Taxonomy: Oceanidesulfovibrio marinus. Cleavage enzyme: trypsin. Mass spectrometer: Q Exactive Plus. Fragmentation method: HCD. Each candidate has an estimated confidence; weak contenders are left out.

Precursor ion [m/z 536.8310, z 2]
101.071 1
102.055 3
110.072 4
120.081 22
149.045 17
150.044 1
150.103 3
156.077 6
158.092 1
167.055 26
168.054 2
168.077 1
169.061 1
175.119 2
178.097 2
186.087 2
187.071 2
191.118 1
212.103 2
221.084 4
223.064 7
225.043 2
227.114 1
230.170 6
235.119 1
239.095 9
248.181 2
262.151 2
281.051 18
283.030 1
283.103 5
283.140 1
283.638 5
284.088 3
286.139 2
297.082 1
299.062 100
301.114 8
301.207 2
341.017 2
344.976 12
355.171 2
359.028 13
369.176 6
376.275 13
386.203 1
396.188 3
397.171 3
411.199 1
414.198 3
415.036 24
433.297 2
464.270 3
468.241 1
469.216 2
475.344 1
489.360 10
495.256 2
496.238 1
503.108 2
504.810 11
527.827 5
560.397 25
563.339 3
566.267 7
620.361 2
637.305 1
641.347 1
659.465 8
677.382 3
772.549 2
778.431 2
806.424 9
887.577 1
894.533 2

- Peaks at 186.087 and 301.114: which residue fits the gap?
  The gap is 115.027, which matches aspartate (D), residue mass 115.027.

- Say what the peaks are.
  101.071 a1; 158.092 a2; 168.077 b2-18; 169.061 b2-17; 186.087 b2; 230.170 whole tag; 283.103 b3-18; 284.088 b3-17; 286.139 internal GDL; 301.114 b3; 376.275 y1; 386.203 a4; 396.188 b4-18; 397.171 b4-17; 414.198 b4; 489.360 y2; 495.256 b5-18; 496.238 b5-17; 527.827 precursor-18^2; 560.397 y3; 659.465 y4; 772.549 y5; 887.577 y6

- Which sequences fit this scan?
  QGDLVALK(+229.16)
Posterior probability: 99%